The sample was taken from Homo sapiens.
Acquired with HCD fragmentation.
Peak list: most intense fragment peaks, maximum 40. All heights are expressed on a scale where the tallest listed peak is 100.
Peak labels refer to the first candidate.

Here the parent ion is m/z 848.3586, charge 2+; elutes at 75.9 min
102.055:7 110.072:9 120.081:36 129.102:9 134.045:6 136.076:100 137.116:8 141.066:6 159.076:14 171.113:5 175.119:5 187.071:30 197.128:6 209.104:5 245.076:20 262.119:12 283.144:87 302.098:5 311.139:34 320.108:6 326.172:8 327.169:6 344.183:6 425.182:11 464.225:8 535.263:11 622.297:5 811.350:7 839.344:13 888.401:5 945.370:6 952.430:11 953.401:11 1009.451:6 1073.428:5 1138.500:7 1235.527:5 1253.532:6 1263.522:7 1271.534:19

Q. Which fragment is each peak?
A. 136.076 = Imm-Y, 283.144 = a(2), 120.081 = Imm-F, 311.139 = b(2), 187.071 = int. GE, 245.076 = y(2)-H2O, 1271.534 = y(13), 159.076 = int. TG, 839.344 = prec-H2O^2+, 262.119 = int. FN, 535.263 = int. PTGAHA, 425.182 = b(3), 110.072 = Imm-H, 464.225 = int. PTGAH, 1263.522 = b(12), 102.055 = Imm-E, 327.169 = int. PTGA, 141.066 = int. TG-H2O, 1253.532 = y(13)-H2O, 945.370 = y(9), 134.045 = y(1), 320.108 = y(3), 209.104 = int. AH, 1073.428 = y(11), 302.098 = y(3)-H2O, 888.401 = b(8), 1235.527 = a(12), 171.113 = int. IG

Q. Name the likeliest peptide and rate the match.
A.
* YFNPTGAHASGC[Carbamidomethyl]IGED (99%)

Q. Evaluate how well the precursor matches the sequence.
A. The error is +1.9 ppm relative to the theoretical m/z of 848.3570.